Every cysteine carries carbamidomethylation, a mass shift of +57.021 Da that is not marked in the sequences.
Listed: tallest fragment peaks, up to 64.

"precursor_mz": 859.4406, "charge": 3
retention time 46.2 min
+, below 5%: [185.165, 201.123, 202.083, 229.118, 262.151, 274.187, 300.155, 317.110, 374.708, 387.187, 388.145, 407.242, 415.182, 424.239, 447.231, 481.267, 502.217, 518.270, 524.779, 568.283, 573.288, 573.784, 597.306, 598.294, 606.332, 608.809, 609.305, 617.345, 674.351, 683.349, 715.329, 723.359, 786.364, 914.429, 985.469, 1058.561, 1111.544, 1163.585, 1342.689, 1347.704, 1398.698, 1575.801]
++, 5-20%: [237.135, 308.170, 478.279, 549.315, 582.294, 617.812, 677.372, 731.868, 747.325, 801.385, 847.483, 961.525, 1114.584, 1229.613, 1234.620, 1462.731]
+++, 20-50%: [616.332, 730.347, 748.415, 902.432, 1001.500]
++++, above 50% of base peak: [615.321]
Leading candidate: VHAVAAGAAVNSDALDIVTADPAGQSR
Confidence: 99%
Alternative assignments: none close
Formula: C108H178N34O39
Calculated monoisotopic mass: 2575.2990 Da
Matched intensity: 88%
Observed mass: 2575.300 Da
Residues the ladder does not order: V1-H2, G24-Q25, S26-R27
Fragment annotation: y2 (262.151); y4 (447.231); y5 (518.270); y6 (615.321); y7 (730.347); y8 (801.385); y9 (902.432); y10 (1001.500); y11 (1114.584); y12 (1229.613); y13 (1342.689); b2 (237.135); b3 (308.170); b4 (407.242); b5 (478.279); b6 (549.315); b7 (606.332); b8 (677.372); b9 (748.415); b9++ (374.708); b10 (847.483); b10++ (424.239); b11 (961.525); b11++ (481.267); b12++ (524.779); b13 (1163.585); b13++ (582.294); b14 (1234.620); b14++ (617.812); b15 (1347.704); b15++ (674.351); b16 (1462.731); b16++ (731.868); b17 (1575.801); y6-H2O (597.306); y6-NH3 (598.294); b13-H2O++ (573.288); b13-NH3++ (573.784); b14-H2O++ (608.809); b14-NH3++ (609.305); b16-NH3++ (723.359); int(VT) (201.123); int(NS) (202.083); int(LD) (229.118); int(DAL) (300.155); int(NSD) (317.110); int(SDAL) (387.187); int(NSDA) (388.145); int(DALD) (415.182)

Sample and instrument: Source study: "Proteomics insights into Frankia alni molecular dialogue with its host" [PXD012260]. The material is from Frankia alni ACN14a. Proteomic profiling of the nitrogen-fixing actinobacterium Frankia alni ACN14a to define proteins involved in its molecular dialogue with its actinorhizal plant host. Conditions of this sample: strain: ACN14a. The protease here was trypsin. Acquired on Q Exactive.